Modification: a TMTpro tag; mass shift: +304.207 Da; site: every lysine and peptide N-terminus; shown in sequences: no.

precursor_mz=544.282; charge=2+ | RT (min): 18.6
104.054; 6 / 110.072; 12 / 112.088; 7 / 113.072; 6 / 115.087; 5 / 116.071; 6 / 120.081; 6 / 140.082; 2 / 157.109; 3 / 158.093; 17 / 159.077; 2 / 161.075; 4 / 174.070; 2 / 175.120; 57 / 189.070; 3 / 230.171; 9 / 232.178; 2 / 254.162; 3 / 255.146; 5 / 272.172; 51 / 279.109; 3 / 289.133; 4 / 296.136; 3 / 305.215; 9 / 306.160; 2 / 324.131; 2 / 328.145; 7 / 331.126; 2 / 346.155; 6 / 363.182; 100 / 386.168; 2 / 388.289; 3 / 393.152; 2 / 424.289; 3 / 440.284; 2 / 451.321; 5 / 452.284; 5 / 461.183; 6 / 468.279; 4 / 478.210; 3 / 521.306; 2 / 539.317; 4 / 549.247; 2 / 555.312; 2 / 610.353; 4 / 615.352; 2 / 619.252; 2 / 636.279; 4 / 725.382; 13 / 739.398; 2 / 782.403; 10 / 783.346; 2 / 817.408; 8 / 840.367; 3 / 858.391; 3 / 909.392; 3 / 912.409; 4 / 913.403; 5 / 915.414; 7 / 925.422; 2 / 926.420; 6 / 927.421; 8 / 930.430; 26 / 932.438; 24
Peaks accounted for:
m/z 175.120: y1 +R
m/z 306.160: y2 +M
m/z 363.182: y3 +G
m/z 478.210: y4 +D
m/z 549.247: y5 +A
m/z 636.279: y6 +S
m/z 452.284: b1 +F
m/z 539.317: b2 +S
m/z 610.353: b3 +A
m/z 725.382: b4 +D
m/z 782.403: b5 +G
m/z 157.109: y1-H2O
m/z 158.093: y1-NH3
m/z 289.133: y2-NH3
m/z 346.155: y3-NH3
m/z 461.183: y4-NH3
m/z 619.252: y6-NH3
m/z 521.306: b2-H2O
m/z 424.289: a1
m/z 159.077: SA internal
m/z 161.075: GM-CO internal
m/z 189.070: GM internal
m/z 331.126: SADG internal
m/z 104.054: immonium M
m/z 112.088: immonium R-NH3
m/z 120.081: immonium F
m/z 305.215: tag ion
Call: FSADGMR
Estimated probability: 99%
PTMs: only the fixed ones
Calculated mass: 1086.5453 Da
Explained intensity: 54%
Bond coverage: 6 of 6
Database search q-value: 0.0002
Source protein: Leucine--tRNA ligase, cytoplasmic (Lars1, Q8BMJ2)
Residues: 736-742
Taxon: Mus musculus
Neutral mass: 1086.549 Da
Stretches of unproven order: none

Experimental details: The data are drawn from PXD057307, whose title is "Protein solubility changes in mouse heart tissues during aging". organism=Mus musculus. The sample: material: heart tissue; fraction: 31. Enzymatic digestion was performed using trypsin. MS/MS on Q Exactive HF, fragmentation by HCD.